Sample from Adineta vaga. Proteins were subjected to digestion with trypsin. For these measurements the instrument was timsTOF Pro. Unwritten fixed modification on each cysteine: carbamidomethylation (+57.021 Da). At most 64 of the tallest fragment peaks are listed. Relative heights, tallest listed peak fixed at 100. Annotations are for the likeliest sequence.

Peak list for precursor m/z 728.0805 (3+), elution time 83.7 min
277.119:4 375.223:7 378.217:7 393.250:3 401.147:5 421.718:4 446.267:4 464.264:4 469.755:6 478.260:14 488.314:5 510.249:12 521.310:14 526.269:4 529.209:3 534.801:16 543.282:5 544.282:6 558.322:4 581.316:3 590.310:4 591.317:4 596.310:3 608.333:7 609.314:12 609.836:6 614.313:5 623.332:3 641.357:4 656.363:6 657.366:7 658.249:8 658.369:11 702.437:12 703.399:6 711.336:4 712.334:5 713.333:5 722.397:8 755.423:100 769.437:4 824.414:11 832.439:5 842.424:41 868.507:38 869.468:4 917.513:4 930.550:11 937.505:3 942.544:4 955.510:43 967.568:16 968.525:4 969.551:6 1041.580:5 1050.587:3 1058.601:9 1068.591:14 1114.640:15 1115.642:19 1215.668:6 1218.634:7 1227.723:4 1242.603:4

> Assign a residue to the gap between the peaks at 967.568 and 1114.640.
The residue matching the gap of 147.072 is phenylalanine (F), residue mass 147.068.

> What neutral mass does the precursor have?
Subtract 1.00728 from the m/z and multiply the result by 3: 2181.220 Da.

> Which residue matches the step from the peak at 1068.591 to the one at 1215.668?
Observed 147.077, residue mass 147.068, matched to phenylalanine (F).

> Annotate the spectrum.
{"y3 +FVK": 393.250, "y4 +Q": 521.310, "y5 +H": 658.369, "y6 +P": 755.423, "y6++": 378.217, "y7 +I": 868.507, "y8 +V": 967.568, "y9 +F": 1114.640, "y10 +I": 1227.723, "b5": 543.282, "b6 +A": 614.313, "b8 +DI": 842.424, "b8++": 421.718, "b9 +L": 955.510, "b9++": 478.260, "b10 +I": 1068.591, "b10++": 534.801, "b11 +F": 1215.668, "b11++": 608.333, "y15-NH3++": 869.468, "b6-H2O": 596.310, "b7-H2O": 711.336, "b8-H2O": 824.414, "b9-H2O": 937.505, "b10-H2O": 1050.587, "parent-NH3+++": 722.397, "int PHQF": 510.249, "int PHQFV": 609.314, "y9 M+1": 1115.642}

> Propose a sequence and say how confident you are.
#1 EAVKDADILIFVIPHQFVK	99%

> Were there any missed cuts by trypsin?
1 found, after K4.